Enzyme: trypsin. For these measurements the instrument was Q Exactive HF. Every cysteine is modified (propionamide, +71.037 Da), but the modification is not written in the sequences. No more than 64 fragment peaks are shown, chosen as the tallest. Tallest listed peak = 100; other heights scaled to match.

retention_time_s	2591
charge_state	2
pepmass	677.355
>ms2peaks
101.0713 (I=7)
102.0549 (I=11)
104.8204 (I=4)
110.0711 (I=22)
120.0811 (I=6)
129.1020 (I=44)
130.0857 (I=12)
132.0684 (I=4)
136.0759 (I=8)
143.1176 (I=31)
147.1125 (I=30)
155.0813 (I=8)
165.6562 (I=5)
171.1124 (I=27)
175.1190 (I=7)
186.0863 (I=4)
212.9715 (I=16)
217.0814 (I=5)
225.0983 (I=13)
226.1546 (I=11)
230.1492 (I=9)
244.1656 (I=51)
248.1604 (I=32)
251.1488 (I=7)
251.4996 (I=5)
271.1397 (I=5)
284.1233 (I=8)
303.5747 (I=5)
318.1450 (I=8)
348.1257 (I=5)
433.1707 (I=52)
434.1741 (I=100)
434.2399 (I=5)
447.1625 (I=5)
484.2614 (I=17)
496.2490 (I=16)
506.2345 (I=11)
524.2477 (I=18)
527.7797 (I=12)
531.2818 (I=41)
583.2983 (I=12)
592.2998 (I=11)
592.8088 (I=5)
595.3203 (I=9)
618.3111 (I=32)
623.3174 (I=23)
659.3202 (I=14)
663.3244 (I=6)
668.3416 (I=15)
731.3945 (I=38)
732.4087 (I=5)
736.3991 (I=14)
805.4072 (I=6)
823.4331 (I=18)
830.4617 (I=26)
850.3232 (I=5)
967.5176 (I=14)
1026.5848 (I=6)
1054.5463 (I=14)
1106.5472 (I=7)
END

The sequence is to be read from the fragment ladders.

The precursor ion at m/z 677.355 carries charge 2+, so its neutral mass is 1352.695 Da.

From the C-terminus, the y series, with water plus one proton (19.018) as its origin:
y1 147.1125: +128.0947 = K
y2 248.1604: +101.0479 = T
y 531.2818: +283.1214 = a gap that fits P + W (order open)
y 618.3111: +87.0293 = S
y 731.3945: +113.0834 = L/I
y 830.4617: +99.0672 = V
y 967.5176: +137.0559 = H
y 1054.5463: +87.0287 = S
From the last y ion up to MH+: 299.16 = a gap that fits L/I + W (order open)

From the N-terminus, the b series, with one proton (1.007) as its origin:
b2 171.1124: +170.1051 = a gap that fits A + V, or G + L/I (order open)
b 524.2477: +353.1353 = an unresolved gap
b 623.3174: +99.0697 = V
b 736.3991: +113.0817 = L/I
b 823.4331: +87.0340 = S
b 1106.5472: +283.1141 = a gap that fits P + W (order open)
Taking water and the last b ion from MH+ leaves 229.14 = a gap that fits K + T (order open)

From b 171.1124, y 1054.5463 and the neutral mass: 129.05 = E

Reading, N- to C-terminus: [170.1051]ESHVLS[283.1141]TK (unresolved stretches are given as masses). Each L may be isoleucine.

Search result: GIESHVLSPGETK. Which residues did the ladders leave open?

The gap of 170.1051 is GI, calculated 170.106.
The gap of 283.1141 is PGE, calculated 283.117.
Its calculated mass is 1352.694 Da, and the precursor gives 1352.695.

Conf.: 0.99
Ions assigned:
- imm E, 102.0549
- imm H, 110.0711
- y1-H2O, 129.1020
- y1-NH3, 130.0857
- a2, 143.1176
- y1, 147.1125
- internal PG, 155.0813
- b2, 171.1124
- internal ES, 217.0814
- internal SH, 225.0983
- y2-H2O, 230.1492
- y2, 248.1604
- internal PGE, 284.1233
- y9²⁺, 484.2614
- a5, 496.2490
- b5-H2O, 506.2345
- b5, 524.2477
- y10²⁺, 527.7797
- y5, 531.2818
- y11-H2O²⁺, 583.2983
- y11²⁺, 592.2998
- a6, 595.3203
- y6, 618.3111
- b6, 623.3174
- precursor-H2O²⁺, 668.3416
- y7, 731.3945
- b7, 736.3991
- b8, 823.4331
- y8, 830.4617
- y9, 967.5176
- y10, 1054.5463
- b11, 1106.5472